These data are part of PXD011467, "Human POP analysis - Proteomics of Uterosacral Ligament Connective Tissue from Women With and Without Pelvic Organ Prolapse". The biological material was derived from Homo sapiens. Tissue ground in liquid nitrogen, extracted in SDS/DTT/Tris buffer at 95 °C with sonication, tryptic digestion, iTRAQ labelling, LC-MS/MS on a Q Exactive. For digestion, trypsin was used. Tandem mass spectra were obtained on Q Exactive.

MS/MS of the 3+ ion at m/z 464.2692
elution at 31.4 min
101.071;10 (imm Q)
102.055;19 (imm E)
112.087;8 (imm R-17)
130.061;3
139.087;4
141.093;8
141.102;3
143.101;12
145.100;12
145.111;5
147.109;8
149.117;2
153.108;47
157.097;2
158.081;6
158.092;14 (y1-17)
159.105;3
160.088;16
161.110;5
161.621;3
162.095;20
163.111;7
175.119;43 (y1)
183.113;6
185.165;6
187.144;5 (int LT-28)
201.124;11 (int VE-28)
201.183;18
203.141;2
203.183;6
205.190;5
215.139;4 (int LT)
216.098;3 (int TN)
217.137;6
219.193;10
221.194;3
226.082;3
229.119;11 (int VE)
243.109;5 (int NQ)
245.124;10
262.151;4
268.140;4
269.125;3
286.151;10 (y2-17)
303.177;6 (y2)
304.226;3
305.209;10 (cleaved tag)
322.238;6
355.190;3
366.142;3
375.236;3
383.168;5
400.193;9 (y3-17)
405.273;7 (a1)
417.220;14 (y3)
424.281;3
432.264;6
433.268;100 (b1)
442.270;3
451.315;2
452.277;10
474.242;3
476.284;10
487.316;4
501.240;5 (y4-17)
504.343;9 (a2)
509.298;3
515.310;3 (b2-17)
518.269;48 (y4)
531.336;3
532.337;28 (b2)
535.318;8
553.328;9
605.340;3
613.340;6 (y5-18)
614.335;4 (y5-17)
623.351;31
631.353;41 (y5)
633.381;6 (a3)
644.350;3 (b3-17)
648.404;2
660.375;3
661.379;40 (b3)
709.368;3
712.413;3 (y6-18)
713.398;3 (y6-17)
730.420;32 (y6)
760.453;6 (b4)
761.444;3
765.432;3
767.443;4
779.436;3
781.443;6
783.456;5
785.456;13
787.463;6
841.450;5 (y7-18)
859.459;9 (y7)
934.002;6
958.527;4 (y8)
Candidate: [iTRAQ8plex]-QVEVLTNQR
Certainty: 99%
Modified residues: an iTRAQ 8-plex tag on the N-terminus
Elemental formula: C52[13C]7H103N18[15N]O19
Calculated monoisotopic mass: 1389.7883 Da
Mass error: -1.8 ppm
Bonds covered: 8 of 8
Taxon: Homo sapiens